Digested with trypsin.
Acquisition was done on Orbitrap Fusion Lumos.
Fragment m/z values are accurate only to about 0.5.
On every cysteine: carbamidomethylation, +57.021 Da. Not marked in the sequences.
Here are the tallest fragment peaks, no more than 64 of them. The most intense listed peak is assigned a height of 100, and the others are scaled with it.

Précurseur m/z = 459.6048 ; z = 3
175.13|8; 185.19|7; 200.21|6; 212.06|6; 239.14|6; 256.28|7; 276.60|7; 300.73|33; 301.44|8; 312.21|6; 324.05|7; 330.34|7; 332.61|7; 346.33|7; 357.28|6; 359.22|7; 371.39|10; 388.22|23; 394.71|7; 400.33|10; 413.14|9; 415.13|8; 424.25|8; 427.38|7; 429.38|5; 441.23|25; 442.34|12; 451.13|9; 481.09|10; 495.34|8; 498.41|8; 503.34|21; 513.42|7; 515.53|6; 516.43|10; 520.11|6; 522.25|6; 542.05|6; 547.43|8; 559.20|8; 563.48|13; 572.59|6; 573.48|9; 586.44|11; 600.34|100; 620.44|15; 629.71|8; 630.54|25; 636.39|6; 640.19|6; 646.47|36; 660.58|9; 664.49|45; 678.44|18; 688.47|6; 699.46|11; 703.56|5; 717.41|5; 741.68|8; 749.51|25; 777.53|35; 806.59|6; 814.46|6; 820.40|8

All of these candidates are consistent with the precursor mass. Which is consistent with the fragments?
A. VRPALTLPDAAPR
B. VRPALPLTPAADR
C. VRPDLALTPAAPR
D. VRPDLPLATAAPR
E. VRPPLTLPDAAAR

E fits best. The number of matched b and y ions is 3 for A, 4 for B, 2 for C, 6 for D and 13 for E.

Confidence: firm
Interpreted peaks: 600.34 [y6+], 664.49 [b6+], 646.47 [b6-H2O+], 777.53 [b7+], 300.73 [y6++], 630.54 [y12-H2O++], 388.22 [y4+], 503.34 [y5+], 563.48 [b5+], 175.13 [y1+], 495.34 [b9++], 256.28 [b2+], 814.46 [y8+], 357.28 [y7++]